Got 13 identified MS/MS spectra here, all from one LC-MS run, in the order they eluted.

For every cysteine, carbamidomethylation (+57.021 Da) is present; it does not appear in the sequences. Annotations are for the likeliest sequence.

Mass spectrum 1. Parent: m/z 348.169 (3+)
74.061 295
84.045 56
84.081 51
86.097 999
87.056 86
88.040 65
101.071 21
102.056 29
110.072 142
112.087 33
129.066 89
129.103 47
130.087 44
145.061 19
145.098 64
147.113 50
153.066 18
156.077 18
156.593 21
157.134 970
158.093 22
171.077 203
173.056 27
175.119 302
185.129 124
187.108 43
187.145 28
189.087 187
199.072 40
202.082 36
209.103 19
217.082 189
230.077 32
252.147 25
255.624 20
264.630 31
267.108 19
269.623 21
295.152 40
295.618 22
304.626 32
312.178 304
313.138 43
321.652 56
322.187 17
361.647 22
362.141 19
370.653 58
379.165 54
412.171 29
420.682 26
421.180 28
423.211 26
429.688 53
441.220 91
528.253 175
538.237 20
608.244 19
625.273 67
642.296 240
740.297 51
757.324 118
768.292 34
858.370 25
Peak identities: 86.097 = imm(L/I) | 157.134 = a2 | 312.178 = y2 | 175.119 = y1 | 74.061 = imm(T) | 642.296 = y5 | 217.082 = int TD | 189.087 = int TD-CO | 528.253 = y4 | 110.072 = imm(H) | 185.129 = b2 | 757.324 = y6 | 441.220 = y3 | 87.056 = imm(N) | 625.273 = y5-NH3 | 88.040 = imm(D) | 370.653 = y6-NH3++ | 321.652 = y5++ | 84.045 = imm(E-H2O) | 379.165 = y6++ | 429.688 = y7++ | 740.297 = y6-NH3 | 313.138 = y5-NH3++ | 199.072 = int TD-H2O | 295.152 = y2-NH3 | 202.082 = int NS | 112.087 = imm(R-NH3) | 230.077 = int DN | 264.630 = y4++ | 102.056 = imm(E) | 421.180 = y7-NH3++ | 423.211 = y3-H2O | 420.682 = y7-H2O++ | 858.370 = y7 | 158.093 = y1-NH3 | 156.593 = y2++ | 255.624 = y4-H2O++ | 267.108 = int EH
ID: AITDNSEHR (firm)
Protein: Small ribosomal subunit protein uS10 (rps-20, Q8WQA8)
Order not fixed by the main ion series: A1-I2

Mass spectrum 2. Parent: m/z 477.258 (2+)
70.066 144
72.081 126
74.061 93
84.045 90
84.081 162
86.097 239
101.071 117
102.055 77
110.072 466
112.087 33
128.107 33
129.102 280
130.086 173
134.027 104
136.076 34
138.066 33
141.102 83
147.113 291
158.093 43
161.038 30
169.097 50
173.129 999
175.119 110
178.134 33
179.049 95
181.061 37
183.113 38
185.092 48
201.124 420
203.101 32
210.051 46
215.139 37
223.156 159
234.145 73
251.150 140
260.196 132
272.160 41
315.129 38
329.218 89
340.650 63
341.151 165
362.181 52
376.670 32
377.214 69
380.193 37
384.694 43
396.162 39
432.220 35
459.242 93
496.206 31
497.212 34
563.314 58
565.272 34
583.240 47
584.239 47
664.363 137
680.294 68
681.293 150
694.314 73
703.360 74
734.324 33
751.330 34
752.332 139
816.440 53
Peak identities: 110.072 = imm(H) | 147.113 = y1 | 129.102 = y1-H2O | 86.097 = imm(L/I) | 130.086 = y1-NH3 | 84.081 = imm(K-NH3) | 223.156 = a2 | 251.150 = b2 | 260.196 = y2 | 101.071 = imm(Q) | 84.045 = imm(E-H2O) | 102.055 = imm(E) | 703.360 = y6 | 694.314 = b6 | 816.440 = y7 | 362.181 = b3-H2O | 315.129 = int EGQ | 380.193 = b3 | 565.272 = b5
ID: HLEGQELK (firm)
Protein: C2 domain-containing protein (esyt-2, A0A679L8R0)
Order not fixed by the main ion series: G4-Q5

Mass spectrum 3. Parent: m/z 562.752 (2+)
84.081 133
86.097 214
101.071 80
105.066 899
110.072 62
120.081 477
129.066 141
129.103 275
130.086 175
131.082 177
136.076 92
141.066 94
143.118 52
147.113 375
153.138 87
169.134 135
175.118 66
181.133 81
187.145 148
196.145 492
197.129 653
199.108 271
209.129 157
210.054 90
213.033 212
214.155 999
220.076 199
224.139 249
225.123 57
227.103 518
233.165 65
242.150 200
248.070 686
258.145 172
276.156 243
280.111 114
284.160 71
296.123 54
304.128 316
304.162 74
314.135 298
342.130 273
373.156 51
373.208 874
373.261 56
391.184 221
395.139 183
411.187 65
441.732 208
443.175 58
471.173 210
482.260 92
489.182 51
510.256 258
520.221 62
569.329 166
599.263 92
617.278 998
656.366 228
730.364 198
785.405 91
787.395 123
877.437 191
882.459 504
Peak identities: 617.278 = y5 | 248.070 = b2 | 120.081 = imm(F) | 147.113 = y1 | 129.103 = y1-H2O | 342.130 = int PED | 276.156 = y2 | 391.184 = y3 | 86.097 = imm(L/I) | 471.173 = int PEDE | 220.076 = a2 | 730.364 = y6 | 877.437 = y7 | 395.139 = b3 | 130.086 = y1-NH3 | 258.145 = y2-H2O | 84.081 = imm(K-NH3) | 599.263 = y5-H2O | 520.221 = y4
ID: SCFLPEDEK (firm)
Protein: adenosine deaminase (adah-1, H2KYI5)
Order not fixed by the main ion series: S1-C2
Further peaks fit a co-eluting peptide: QLPESPVPEK/2 at m/z 562.30, with 242.150 = b2 | 373.208 = y3 | 569.329 = y5 | 656.366 = y6 | 785.405 = y7 | 882.459 = y8

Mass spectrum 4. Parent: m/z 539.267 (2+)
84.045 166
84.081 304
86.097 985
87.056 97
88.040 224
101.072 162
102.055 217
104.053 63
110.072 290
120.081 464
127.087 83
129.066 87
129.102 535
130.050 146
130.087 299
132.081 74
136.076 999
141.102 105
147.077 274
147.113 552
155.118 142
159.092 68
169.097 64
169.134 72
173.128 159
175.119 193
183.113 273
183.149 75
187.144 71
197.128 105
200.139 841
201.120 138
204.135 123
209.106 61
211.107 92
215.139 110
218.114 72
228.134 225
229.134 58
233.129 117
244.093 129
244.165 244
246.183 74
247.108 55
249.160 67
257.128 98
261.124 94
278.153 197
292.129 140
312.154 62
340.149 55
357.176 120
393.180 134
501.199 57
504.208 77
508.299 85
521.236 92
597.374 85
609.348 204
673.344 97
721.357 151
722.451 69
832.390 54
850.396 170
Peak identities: 86.097 = imm(L/I) | 200.139 = a2 | 147.113 = y1 | 129.102 = y1-H2O | 84.081 = imm(K-NH3) | 130.087 = y1-NH3 | 228.134 = b2 | 88.040 = imm(D) | 102.055 = imm(E) | 278.153 = y2 | 850.396 = y7 | 84.045 = imm(E-H2O) | 101.072 = imm(Q) | 721.357 = y6 | 393.180 = y3 | 357.176 = b3 | 87.056 = a1 | 261.124 = y4++ | 211.107 = b2-NH3 | 521.236 = y4 | 504.208 = y4-NH3 | 104.053 = imm(M) | 340.149 = b3-NH3 | 832.390 = y7-H2O
ID: NLESIQDMK (firm)
Protein: Vacuolar protein sorting-associated protein 45 (vps-45, H2KYN0)
Order not fixed by the main ion series: N1-L2, S4-I5

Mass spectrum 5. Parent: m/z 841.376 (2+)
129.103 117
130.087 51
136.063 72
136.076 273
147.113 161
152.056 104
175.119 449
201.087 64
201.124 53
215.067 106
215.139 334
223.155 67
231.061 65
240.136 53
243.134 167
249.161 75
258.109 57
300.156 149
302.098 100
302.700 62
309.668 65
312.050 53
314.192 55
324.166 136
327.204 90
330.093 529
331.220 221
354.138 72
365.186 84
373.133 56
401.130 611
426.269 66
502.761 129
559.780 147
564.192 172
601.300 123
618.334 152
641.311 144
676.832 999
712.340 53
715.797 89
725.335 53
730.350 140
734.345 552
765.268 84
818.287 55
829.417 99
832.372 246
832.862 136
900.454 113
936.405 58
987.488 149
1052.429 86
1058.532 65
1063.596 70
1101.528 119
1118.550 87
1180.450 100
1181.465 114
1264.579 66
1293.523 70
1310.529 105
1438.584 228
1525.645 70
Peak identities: 676.832 = y12++ | 401.130 = b4 | 734.345 = y13++ | 330.093 = b3 | 175.119 = y1 | 136.076 = imm(Y) | 832.372 = precursor-H2O++ | 331.220 = y2 | 564.192 = b5 | 618.334 = y5 | 987.488 = y9-NH3 | 300.156 = int AVE | 559.780 = y10++ | 641.311 = y11++ | 730.350 = y6-NH3 | 832.862 = precursor-NH3++ | 502.761 = y9++ | 601.300 = y5-NH3 | 1101.528 = y10-NH3 | 900.454 = y8-NH3 | 215.067 = b2 | 302.098 = a3 | 829.417 = y7-NH3 | 1118.550 = y10 | 765.268 = b7 | 1264.579 = y11-NH3 | 231.061 = int DD | 201.087 = int EA | 373.133 = a4 | 818.287 = b8-H2O | 314.192 = y2-NH3 | 725.335 = y13-H2O++
ID: (ac)-GDDAYNSAVEASERR (firm)
Protein: Protein containing ALS2cr12 (ALS2CR12) signature (pals-14, G5ED04)
Order not fixed by the main ion series: G1-D2, A8-E10, A11-E13

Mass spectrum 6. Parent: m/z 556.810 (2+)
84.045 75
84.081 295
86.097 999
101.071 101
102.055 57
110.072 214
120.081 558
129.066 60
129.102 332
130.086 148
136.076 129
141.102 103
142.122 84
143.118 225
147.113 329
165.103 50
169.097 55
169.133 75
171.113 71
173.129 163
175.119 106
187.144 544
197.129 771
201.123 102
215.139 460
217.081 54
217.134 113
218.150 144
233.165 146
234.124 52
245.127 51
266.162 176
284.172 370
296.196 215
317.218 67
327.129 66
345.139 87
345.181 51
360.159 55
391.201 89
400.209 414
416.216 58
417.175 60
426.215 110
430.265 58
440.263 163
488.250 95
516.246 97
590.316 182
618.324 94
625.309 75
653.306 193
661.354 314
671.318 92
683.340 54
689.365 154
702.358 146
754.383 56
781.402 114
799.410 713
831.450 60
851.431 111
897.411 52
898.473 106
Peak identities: 86.097 = imm(L/I) | 197.129 = b2-H2O | 799.410 = y7 | 120.081 = imm(F) | 187.144 = a2 | 215.139 = b2 | 400.209 = y7++ | 284.172 = y2 | 129.102 = y1-H2O | 147.113 = y1 | 84.081 = imm(K-NH3) | 296.196 = b3-H2O | 110.072 = imm(H) | 653.306 = int PFDGVH | 266.162 = y2-H2O | 440.263 = y4 | 173.129 = int TV-CO | 130.086 = y1-NH3 | 702.358 = y6 | 781.402 = y7-H2O | 217.134 = int PF-CO | 898.473 = y8 | 201.123 = int TV | 516.246 = int PFDGV | 391.201 = y7-H2O++ | 417.175 = int PFDG | 360.159 = int PFD | 245.127 = int PF
ID: LTVPFDGVHK (firm)
Protein: Nicotinic receptor-associated protein 4 (nra-4, H2KYE0)
Order not fixed by the main ion series: L1-T2, F5-D6, G7-V8

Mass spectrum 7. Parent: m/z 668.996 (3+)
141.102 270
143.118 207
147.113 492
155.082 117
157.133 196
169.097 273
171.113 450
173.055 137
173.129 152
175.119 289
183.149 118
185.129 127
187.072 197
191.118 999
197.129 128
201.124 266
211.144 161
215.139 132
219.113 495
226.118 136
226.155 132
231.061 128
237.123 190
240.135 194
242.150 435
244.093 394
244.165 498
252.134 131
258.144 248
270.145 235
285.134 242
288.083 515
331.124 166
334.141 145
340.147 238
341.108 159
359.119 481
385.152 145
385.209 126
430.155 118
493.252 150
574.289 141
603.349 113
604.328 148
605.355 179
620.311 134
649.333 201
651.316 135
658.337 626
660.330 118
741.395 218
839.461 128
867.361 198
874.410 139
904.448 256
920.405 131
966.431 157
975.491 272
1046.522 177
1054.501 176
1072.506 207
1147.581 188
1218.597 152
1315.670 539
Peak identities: 191.118 = a2 | 658.337 = y13++ | 1315.670 = y13 | 288.083 = int DDG | 244.165 = y2 | 219.113 = b2 | 147.113 = y1 | 359.119 = int ADDG | 242.150 = int GAL | 244.093 = int DGA | 975.491 = y9 | 904.448 = y8 | 270.145 = int PAT | 741.395 = y7 | 649.333 = y13-H2O++ | 1147.581 = y11 | 1046.522 = y10 | 1218.597 = y12 | 604.328 = y6 | 334.141 = b3 | 574.289 = y11++ | 226.155 = y2-H2O | 252.134 = int PAT-H2O | 385.209 = y4-NH3
ID: FADDGALPATAAYHTTSAPK (firm)
Protein: Uncharacterized protein (CELE_F54D5.5, Q5FC73)
Order not fixed by the main ion series: F1-A2, D4-L7, T15-A18

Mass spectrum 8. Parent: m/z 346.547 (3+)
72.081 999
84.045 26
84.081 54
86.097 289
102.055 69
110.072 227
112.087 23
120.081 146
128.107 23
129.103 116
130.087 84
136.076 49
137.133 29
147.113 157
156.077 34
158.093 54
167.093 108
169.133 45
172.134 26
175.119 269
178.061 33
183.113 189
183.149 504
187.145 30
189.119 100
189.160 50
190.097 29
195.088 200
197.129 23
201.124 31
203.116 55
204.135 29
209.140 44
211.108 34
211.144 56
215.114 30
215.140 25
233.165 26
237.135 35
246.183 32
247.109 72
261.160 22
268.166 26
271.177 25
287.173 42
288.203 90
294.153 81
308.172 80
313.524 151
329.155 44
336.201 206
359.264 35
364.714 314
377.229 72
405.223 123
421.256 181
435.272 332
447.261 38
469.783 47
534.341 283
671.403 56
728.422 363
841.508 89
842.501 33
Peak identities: 72.081 = imm(V) | 183.149 = int PI-CO | 728.422 = y6 | 435.272 = y3 | 364.714 = y6++ | 86.097 = imm(L/I) | 534.341 = y4 | 175.119 = y1 | 110.072 = imm(H) | 336.201 = y5++ | 195.088 = int GH | 421.256 = y7++ | 313.524 = y8+++ | 120.081 = imm(F) | 405.223 = int PIGH | 167.093 = int GH-CO | 288.203 = y2 | 841.508 = y7 | 308.172 = int IGH | 671.403 = y5 | 211.144 = int PI | 158.093 = y1-NH3 | 469.783 = y8++ | 169.133 = a2 | 209.140 = int HV-CO | 237.135 = int HV | 233.165 = int FL-CO | 268.166 = int PIG | 271.177 = y2-NH3 | 197.129 = b2 | 112.087 = imm(R-NH3) | 261.160 = int FL
ID: VPIGHVFLR (firm)
Protein: Peptidase S26 domain-containing protein (immp-1, Q9XVD2)
Order not fixed by the main ion series: none

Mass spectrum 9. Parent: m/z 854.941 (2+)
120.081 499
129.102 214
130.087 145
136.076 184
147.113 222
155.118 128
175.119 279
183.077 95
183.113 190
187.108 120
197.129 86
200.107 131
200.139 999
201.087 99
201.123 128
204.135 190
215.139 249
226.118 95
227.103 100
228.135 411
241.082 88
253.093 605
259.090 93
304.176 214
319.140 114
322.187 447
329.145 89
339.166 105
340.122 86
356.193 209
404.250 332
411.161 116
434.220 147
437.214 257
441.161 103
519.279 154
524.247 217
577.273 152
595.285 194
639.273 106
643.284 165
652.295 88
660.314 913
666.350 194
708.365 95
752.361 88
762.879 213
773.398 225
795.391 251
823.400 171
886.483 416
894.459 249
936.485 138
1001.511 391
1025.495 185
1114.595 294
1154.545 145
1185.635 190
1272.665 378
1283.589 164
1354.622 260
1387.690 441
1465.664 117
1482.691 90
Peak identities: 660.314 = y5 | 253.093 = int HD | 322.187 = b3 | 1387.690 = y12 | 886.483 = y7 | 1001.511 = y8 | 1272.665 = y11 | 1114.595 = y9 | 175.119 = y1 | 437.214 = b4 | 773.398 = y6 | 524.247 = b5 | 304.176 = b3-H2O | 762.879 = y13++ | 595.285 = b6 | 1185.635 = y10 | 823.400 = b8 | 643.284 = y5-NH3 | 577.273 = b6-H2O | 434.220 = y3 | 936.485 = b9 | 411.161 = int HDSA | 227.103 = int PE | 708.365 = b7
ID: ALHDSALDLIPEVCR (firm)
Protein: RNA-binding protein RO60 (rop-1, Q27274)
Order not fixed by the main ion series: A1-L2, P11-E12, V13-C14
Further peaks fit a co-eluting peptide: NIQAEEMVEFDSGIK/2 at m/z 855.41, with 147.113 = y1 | 228.135 = b2 | 356.193 = b3 | 404.250 = y4 | 519.279 = y5 | 666.350 = y6 | 795.391 = y7 | 894.459 = y8 | 1025.495 = y9 | 1154.545 = y10 | 1283.589 = y11 | 1354.622 = y12 | 1482.691 = y13

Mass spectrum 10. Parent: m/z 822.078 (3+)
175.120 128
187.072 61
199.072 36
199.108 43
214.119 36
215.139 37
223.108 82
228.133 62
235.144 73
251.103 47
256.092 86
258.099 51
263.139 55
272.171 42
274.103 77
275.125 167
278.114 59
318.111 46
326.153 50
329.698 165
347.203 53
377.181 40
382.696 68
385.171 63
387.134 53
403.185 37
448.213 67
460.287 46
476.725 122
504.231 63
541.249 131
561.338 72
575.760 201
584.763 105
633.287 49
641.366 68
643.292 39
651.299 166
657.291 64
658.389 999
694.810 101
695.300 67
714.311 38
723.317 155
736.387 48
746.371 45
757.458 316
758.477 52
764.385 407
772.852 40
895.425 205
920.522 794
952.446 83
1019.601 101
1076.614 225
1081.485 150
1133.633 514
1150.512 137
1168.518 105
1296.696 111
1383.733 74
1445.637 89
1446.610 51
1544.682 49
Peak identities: 658.389 = y6 | 920.522 = y8 | 1133.633 = y11 | 764.385 = b6 | 757.458 = y7 | 1076.614 = y10 | 895.425 = b7 | 575.760 = b10-H2O++ | 275.125 = b2 | 651.299 = b5 | 329.698 = y6++ | 723.317 = b13++ | 1081.485 = b9 | 1150.512 = b10-H2O | 541.249 = b9++ | 175.120 = y1 | 476.725 = b8++ | 1296.696 = y12 | 1168.518 = b10 | 584.763 = b10++ | 694.810 = b12++ | 1019.601 = y9 | 1445.637 = b13 | 256.092 = int GES-H2O | 952.446 = b8 | 223.108 = int SY-CO | 274.103 = int GES | 1383.733 = y13 | 235.144 = int VY-CO | 561.338 = y5 | 382.696 = b6++ | 641.366 = y6-NH3 | 448.213 = b7++ | 657.291 = b11-H2O++ | 385.171 = b3-H2O | 504.231 = b4 | 187.072 = int GE | 278.114 = int YGG | 263.139 = int VY | 347.203 = y3 | 326.153 = b5++ | 1544.682 = b14 | 633.287 = b5-H2O | 736.387 = a6 | 251.103 = int SY | 318.111 = int MGE | 460.287 = y4 | 746.371 = b6-H2O | 199.108 = int PT | 772.852 = b14++ | 377.181 = int QTF | 714.311 = b13-H2O++ | 403.185 = b3 | 215.139 = int TL | 214.119 = int GGV
ID: HHQTFIMGESYGGVYVPTLTAR (firm)
Protein: Serine carboxypeptidase ctsa-1.1 (ctsa-1.1, P52717)
Order not fixed by the main ion series: T20-A21

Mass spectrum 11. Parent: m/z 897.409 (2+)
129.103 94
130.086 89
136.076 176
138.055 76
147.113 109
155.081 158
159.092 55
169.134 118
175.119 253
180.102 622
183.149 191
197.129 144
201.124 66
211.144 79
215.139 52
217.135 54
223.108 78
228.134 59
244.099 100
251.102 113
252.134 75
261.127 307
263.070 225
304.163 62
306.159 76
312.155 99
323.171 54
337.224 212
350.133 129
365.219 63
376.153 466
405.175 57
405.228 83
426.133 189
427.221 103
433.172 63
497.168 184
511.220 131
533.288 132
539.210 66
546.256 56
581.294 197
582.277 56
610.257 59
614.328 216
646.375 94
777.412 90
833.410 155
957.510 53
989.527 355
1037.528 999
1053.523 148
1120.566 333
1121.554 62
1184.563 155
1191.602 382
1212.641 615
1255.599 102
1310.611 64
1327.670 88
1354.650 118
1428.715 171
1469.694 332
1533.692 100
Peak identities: 1037.528 = y8 | 376.153 = b3 | 1191.602 = y10-CH4SO | 1120.566 = y9-CH4SO | 1469.694 = y12-CH4SO | 261.127 = b2 | 175.119 = y1 | 426.133 = int M(ox)DY | 497.168 = int M(ox)DYA | 136.076 = imm(Y) | 1184.563 = y9 | 197.129 = b2-CH4SO | 533.288 = y4 | 350.133 = int DYA | 1255.599 = y10 | 1533.692 = y12 | 312.155 = b3-CH4SO | 646.375 = y5 | 777.412 = y6 | 405.228 = y3 | 306.159 = y2 | 610.257 = b5 | 546.256 = b5-CH4SO
ID: IM(ox)DYAM(ox)PYMIQVMR (firm)
Protein: Probable clathrin heavy chain 1 (chc-1, P34574)
Order not fixed by the main ion series: I1-M2, P7-Y8

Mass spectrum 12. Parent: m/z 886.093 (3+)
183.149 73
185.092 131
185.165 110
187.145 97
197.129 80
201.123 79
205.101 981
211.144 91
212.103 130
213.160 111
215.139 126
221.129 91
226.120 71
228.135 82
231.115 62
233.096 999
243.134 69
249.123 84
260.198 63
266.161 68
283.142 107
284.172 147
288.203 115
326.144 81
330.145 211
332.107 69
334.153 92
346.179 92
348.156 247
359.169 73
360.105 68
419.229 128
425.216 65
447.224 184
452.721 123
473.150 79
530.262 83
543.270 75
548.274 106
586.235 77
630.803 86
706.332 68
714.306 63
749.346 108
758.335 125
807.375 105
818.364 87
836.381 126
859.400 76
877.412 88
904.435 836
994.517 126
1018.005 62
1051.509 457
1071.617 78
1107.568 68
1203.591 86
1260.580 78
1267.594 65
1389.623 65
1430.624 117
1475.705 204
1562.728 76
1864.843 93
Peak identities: 233.096 = b2 | 205.101 = a2 | 904.435 = y7 | 1051.509 = y8 | 348.156 = int PSY | 330.145 = int PSY-H2O | 1475.705 = y12 | 447.224 = int PSYV | 284.172 = y2 | 185.092 = int PS | 212.103 = int PN | 452.721 = y7++ | 548.274 = int PSYVT | 807.375 = y6 | 1864.843 = y16 | 346.179 = b3 | 211.144 = int IP | 1203.591 = y21-H2O++ | 530.262 = b5 | 326.144 = int PNN | 201.123 = int VT | 1260.580 = b12-H2O | 1562.728 = y13 | 543.270 = y4 | 183.149 = int IP-CO | 706.332 = y5 | 266.161 = y2-H2O | 425.216 = b4-H2O
ID: TMIPSYVTSNSPNNVFPTYMQHK (firm)
Protein: ZZ-type domain-containing protein (sqst-1, Q22436)
Order not fixed by the main ion series: T1-M2, P4-S5, Y6-V7, T8-N10, P12-V15, M20-Q21, H22-K23

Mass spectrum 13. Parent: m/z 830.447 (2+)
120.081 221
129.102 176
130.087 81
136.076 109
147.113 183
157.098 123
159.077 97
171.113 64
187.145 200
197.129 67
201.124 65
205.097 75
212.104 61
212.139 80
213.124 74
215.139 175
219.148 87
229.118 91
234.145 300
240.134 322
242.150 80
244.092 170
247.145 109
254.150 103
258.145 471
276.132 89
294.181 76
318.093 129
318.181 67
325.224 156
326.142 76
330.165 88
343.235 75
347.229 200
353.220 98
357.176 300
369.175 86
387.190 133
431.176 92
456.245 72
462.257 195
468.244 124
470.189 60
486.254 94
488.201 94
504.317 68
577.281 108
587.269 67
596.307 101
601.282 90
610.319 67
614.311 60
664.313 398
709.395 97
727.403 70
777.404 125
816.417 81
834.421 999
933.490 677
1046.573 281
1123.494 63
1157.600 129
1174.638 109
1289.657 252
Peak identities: 834.421 = y8 | 933.490 = y9 | 258.145 = b3 | 664.313 = y6 | 240.134 = b3-H2O | 234.145 = y2 | 357.176 = int LDQ | 1046.573 = y10 | 1289.657 = y12 | 347.229 = y3 | 187.145 = int TL-CO | 462.257 = y4 | 147.113 = y1 | 129.102 = a2 | 215.139 = int TL | 244.092 = int DQ | 387.190 = int GTLD | 318.093 = int SDD | 1157.600 = y11-NH3 | 777.404 = y7 | 468.244 = b5-H2O | 157.098 = b2 | 1174.638 = y11 | 577.281 = y5 | 596.307 = b6-H2O | 353.220 = b4-H2O | 709.395 = b7-H2O | 159.077 = int GT | 486.254 = b5 | 431.176 = int LSDD | 229.118 = int LD | 330.165 = int TLD | 816.417 = y8-H2O | 130.087 = y1-NH3 | 242.150 = int QL | 456.245 = int DQLV | 727.403 = b7 | 197.129 = int TL-H2O | 201.124 = int LS | 171.113 = int GL | 614.311 = b6
ID: VGTLDQLVGLSDDLSK (firm)
Protein: V-type proton ATPase subunit C (vha-11, Q9XXU9)
Order not fixed by the main ion series: V1-G2

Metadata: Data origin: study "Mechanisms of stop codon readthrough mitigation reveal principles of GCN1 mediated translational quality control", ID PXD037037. The study's record names Caenorhabditis elegans and Homo sapiens. Protease for the digest: trypsin. The spectra come from Q Exactive HF, and fragmentation was by HCD.